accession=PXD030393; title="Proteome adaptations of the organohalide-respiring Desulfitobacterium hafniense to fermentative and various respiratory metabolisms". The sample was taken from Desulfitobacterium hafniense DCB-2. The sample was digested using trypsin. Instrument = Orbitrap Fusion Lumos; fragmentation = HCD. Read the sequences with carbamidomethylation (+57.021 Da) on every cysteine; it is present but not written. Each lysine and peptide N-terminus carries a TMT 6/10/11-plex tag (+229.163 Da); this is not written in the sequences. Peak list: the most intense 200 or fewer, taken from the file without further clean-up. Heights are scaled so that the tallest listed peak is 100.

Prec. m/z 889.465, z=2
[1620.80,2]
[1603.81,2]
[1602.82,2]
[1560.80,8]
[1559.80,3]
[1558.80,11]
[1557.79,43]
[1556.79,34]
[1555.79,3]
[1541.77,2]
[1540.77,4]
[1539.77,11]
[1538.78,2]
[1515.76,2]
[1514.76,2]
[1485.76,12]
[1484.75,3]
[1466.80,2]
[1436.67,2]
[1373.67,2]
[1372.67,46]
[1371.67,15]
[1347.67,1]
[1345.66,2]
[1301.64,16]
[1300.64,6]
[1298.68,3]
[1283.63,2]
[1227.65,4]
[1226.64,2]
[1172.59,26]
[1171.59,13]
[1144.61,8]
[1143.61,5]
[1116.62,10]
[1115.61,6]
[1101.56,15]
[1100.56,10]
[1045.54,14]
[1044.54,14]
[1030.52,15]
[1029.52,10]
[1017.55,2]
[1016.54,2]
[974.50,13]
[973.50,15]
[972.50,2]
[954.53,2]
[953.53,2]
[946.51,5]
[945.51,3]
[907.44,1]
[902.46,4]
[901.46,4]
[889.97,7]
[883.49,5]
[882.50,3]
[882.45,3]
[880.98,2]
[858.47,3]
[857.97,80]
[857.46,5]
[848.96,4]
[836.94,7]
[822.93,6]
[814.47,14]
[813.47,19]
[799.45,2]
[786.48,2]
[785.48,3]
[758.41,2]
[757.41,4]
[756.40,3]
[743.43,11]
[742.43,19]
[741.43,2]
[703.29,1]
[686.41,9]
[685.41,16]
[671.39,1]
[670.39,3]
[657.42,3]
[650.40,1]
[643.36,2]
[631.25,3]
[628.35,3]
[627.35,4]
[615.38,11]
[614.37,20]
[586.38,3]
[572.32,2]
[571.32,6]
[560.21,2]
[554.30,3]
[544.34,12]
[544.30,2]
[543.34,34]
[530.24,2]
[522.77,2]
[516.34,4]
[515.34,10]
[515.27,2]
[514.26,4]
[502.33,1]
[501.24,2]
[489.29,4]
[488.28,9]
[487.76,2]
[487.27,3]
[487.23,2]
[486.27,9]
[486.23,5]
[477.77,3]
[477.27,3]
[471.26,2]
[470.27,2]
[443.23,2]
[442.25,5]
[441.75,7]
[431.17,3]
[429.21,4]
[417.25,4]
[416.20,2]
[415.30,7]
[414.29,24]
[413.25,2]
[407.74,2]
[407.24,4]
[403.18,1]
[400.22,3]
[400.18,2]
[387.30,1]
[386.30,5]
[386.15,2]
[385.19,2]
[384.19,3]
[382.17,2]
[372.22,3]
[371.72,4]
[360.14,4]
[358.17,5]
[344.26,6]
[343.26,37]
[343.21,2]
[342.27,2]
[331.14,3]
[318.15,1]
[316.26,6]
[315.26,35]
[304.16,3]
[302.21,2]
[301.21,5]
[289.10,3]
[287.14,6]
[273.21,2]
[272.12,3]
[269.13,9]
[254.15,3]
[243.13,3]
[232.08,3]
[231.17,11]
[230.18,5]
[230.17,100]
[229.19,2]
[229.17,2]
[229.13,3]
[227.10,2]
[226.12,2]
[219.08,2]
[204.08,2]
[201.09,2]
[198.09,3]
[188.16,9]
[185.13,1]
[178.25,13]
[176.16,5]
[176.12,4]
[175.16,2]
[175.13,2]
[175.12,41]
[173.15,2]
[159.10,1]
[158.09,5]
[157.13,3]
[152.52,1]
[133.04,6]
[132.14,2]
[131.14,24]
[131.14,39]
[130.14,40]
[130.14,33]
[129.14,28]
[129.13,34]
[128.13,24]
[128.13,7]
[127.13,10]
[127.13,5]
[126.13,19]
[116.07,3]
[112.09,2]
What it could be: {"IAEAAGACAVM(+15.99)ALER": "99%"}
Modifications: oxidation on M11
Elemental formula: C71[13C]4H129N20[15N]O24S2
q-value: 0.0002
Source protein: Pyridoxal 5'-phosphate synthase subunit PdxS (pdxS, B8FZR3)
Protein's organism: Desulfitobacterium hafniense
Measured neutral mass: 1776.915 Da
Explained peaks:
230.17,intact tag
175.12,y1
130.14,tag reporter
131.14,tag reporter
343.26,b1
315.26,a1
543.34,b3
129.13,tag reporter
130.14,tag reporter
129.14,tag reporter
128.13,tag reporter
131.14,tag reporter
414.29,b2
614.37,b4
126.13,tag reporter
813.47,b7
742.43,b6
685.41,b5
1371.67,y14-CH4SO
973.50,b8
1045.54,b9 13C
814.47,b7 13C
1044.54,b9
974.50,b8 13C
1171.59,y12-CH4SO
544.34,b3 13C
231.17,intact tag 13C
743.43,b6 13C
615.38,b4 13C
127.13,tag reporter
515.34,a3
1029.52,y10-CH4SO
1100.56,y11-CH4SO
686.41,b5 13C
488.28,y4
128.13,tag reporter
415.30,b2 13C
287.14,y2-NH3
344.26,b1 13C
316.26,a1 13C
571.32,y5-CH4SO
1300.64,y13-CH4SO
133.04,imm(C(cam))
1115.61,a10
158.09,y1-NH3
857.46,precursor-CH4SO^2
1143.61,b10
127.13,tag reporter
386.30,a2
516.34,a3 13C
360.14,internal AGAC
901.46,y8-CH4SO
417.25,y3
902.46,y8-CH4SO 13C
489.29,y4 13C
176.12,y1 13C
586.38,a4
945.51,a8
272.12,internal AEA
657.42,a5
785.48,a7
670.39,y6-CH4SO
400.22,y3-NH3
304.16,y2
331.14,internal CAV
289.10,internal GAC
572.32,y5-CH4SO 13C
470.27,y4-H2O
786.48,a7 13C
741.43,y7-CH4SO
972.50,y9-CH4SO
132.14,tag reporter 13C
1016.54,a9
1226.64,b11-CH4SO
112.09,imm(R-NH3)
1017.55,a9 13C
471.26,y4-NH3
318.15,internal AVM(+15.99)
387.30,a2 13C
671.39,y6-CH4SO 13C